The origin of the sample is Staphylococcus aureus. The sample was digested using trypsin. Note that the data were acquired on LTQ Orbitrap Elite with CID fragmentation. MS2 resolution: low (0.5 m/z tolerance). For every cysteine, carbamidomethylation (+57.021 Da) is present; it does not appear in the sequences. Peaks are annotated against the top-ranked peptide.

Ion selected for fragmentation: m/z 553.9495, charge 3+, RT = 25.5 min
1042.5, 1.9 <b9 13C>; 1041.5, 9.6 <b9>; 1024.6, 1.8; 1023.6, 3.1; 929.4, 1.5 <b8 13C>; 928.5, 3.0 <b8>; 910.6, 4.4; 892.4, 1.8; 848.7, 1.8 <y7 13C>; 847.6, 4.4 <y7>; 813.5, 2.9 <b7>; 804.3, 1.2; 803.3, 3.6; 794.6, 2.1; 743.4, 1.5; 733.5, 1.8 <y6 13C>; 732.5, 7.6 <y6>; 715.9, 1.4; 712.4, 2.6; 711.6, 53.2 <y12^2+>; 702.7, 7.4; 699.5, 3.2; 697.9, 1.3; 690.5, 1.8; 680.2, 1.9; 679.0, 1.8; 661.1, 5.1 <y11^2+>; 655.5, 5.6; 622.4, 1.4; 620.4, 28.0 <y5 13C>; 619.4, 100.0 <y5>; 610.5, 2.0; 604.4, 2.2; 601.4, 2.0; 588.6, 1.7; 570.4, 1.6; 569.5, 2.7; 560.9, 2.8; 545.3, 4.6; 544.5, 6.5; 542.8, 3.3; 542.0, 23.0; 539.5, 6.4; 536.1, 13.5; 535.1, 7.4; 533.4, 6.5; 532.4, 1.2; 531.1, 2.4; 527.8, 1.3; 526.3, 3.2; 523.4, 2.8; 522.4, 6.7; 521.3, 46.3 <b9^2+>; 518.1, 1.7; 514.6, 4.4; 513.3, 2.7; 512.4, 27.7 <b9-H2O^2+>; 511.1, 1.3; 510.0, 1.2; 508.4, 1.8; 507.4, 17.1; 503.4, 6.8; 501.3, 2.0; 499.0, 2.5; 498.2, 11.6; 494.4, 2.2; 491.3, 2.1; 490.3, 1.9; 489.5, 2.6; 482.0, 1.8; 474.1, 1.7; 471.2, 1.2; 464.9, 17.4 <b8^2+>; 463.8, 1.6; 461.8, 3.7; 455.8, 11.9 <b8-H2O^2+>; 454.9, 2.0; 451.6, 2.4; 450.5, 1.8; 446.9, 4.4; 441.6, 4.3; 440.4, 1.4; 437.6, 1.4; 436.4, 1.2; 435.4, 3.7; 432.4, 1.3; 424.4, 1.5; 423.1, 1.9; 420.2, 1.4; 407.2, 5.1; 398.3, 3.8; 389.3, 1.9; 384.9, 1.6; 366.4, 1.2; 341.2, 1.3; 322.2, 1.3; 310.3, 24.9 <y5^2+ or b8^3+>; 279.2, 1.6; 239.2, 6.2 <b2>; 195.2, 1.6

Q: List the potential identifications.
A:
1. THTTKEDDIPSFIR	confident

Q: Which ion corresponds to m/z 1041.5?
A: Assignment for m/z 1041.5: b9, i.e. the first 9 residues (THTTKEDDI), charge 1+.

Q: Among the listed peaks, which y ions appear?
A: y5, y6, y7, y11 and y12.

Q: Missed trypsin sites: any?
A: 1 left uncut: after K5.